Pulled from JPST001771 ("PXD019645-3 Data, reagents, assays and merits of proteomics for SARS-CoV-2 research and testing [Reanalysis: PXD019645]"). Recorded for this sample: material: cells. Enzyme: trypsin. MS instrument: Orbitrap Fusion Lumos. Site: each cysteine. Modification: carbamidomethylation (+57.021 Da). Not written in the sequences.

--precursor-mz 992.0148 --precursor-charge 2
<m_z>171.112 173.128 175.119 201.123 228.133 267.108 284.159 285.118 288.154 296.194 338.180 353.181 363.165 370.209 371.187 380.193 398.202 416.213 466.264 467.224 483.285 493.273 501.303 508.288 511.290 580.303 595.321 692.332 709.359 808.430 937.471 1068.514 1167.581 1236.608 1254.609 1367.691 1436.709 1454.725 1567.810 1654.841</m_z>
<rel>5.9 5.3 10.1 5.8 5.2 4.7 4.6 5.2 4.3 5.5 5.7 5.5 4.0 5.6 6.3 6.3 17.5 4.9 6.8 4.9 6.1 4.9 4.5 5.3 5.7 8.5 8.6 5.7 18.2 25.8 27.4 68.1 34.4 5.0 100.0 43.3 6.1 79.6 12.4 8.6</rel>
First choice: LGGTSLSLSVMEVNSGIYR (80%) / LGGTSLSISVMEVNSGIYR (20%)
Marked peaks, assuming the first:
y1: 175.119
y2: 338.180
y4: 508.288
y5: 595.321
y6: 709.359
y7: 808.430
y8: 937.471
y9: 1068.514
y10: 1167.581
y11: 1254.609
y12: 1367.691
y13: 1454.725
y14: 1567.810
y15: 1654.841
b2: 171.112
b3: 228.133
b5: 416.213
y6-NH3: 692.332
y11-H2O: 1236.608
y13-H2O: 1436.709
b5-H2O: 398.202
b6-H2O: 511.290
SL-CO internal: 173.128
SL internal: 201.123
SLS internal: 288.154